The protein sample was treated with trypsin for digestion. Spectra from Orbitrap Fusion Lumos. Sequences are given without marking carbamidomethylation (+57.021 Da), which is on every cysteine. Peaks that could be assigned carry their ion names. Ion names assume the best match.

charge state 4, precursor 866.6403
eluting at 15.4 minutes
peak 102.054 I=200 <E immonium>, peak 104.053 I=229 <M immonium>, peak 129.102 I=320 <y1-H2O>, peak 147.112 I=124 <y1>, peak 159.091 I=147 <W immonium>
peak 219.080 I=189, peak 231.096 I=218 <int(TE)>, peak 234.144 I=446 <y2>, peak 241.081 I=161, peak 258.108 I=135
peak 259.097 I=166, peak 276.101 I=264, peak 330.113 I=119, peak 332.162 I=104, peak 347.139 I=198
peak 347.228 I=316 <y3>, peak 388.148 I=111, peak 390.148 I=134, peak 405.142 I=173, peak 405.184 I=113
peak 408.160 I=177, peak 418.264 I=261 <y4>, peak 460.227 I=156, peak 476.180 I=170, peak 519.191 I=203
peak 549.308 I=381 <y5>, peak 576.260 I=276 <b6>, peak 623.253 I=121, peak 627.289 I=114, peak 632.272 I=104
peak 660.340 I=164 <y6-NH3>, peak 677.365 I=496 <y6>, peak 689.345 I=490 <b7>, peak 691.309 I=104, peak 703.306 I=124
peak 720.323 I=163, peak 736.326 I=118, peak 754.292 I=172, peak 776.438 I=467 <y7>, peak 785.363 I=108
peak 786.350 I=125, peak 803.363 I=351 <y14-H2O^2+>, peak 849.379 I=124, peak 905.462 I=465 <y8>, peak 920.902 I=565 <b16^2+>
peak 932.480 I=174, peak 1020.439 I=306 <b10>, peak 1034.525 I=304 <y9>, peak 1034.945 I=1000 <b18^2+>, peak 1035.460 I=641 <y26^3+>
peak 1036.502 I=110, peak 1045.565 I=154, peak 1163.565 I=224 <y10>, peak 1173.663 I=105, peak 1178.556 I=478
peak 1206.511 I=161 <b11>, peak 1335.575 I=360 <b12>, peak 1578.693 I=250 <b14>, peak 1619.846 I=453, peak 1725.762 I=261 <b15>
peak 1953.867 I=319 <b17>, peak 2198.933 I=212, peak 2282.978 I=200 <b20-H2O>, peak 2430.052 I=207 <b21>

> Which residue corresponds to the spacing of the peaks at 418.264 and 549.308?
The spacing comes out at 131.044. That corresponds to methionine (M), residue mass 131.040.

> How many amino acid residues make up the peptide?
Length: 30 residues.

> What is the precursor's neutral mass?
Computed: 3462.532 Da. Method: (m/z − 1.00728) × 4.

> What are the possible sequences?
KGSSTDISEDWEKDFDLDMTEEEVQMALSK
Estimated probability: 0.99
Other candidates: nothing close

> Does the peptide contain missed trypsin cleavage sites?
Yes, 2; the enzyme did not cut after K1 and K13.